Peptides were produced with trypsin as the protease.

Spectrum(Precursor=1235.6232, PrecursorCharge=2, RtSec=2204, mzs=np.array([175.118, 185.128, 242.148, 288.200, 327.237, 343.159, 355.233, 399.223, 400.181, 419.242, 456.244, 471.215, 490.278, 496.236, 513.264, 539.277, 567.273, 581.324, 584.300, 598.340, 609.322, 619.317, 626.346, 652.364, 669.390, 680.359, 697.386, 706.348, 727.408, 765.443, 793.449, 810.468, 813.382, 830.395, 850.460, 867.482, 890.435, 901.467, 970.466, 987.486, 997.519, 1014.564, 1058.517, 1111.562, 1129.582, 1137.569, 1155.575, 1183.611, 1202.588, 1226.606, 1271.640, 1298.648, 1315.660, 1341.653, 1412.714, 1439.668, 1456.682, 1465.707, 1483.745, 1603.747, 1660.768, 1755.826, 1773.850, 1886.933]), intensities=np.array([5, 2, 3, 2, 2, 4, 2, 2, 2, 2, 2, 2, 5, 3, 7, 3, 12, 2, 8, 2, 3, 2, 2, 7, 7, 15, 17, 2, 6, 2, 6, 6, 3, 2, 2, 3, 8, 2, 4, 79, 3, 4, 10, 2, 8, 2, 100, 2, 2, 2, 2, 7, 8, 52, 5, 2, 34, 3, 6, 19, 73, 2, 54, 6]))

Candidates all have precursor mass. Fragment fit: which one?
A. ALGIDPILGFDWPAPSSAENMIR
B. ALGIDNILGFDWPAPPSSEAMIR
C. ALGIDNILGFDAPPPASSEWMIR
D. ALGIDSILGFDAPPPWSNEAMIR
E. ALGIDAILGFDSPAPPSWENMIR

Answer: B (ALGIDNILGFDWPAPPSSEAMIR). Matched b and y ions by option: 7 for A, 28 for B, 19 for C, 9 for D and 7 for E.

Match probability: 99%
Peak assignments: 175.118 [y1], 288.200 [y2], 419.242 [y3], 490.278 [y4], 619.317 [y5], 706.348 [y6], 890.435 [y8], 987.486 [y9], 1058.517 [y10], 1155.575 [y11], 1341.653 [y12], 1456.682 [y13], 1603.747 [y14], 1660.768 [y15], 1773.850 [y16], 1886.933 [y17], 185.128 [b2], 242.148 [b3], 355.233 [b4], 584.300 [b6], 697.386 [b7], 810.468 [b8], 867.482 [b9], 1014.564 [b10], 1129.582 [b11], 1315.660 [b12], 1412.714 [b13], 1483.745 [b14], 970.466 [y9-17], 1137.569 [y11-18], 1755.826 [y16-18], 567.273 [b6-17], 680.359 [b7-17], 850.460 [b9-17], 1111.562 [b11-18], 327.237 [a4], 669.390 [a7], 1226.606 [p-18^2+], 343.159 [IDN internal], 399.223 [LGID internal], 400.181 [GIDN internal], 456.244 [IDNI internal]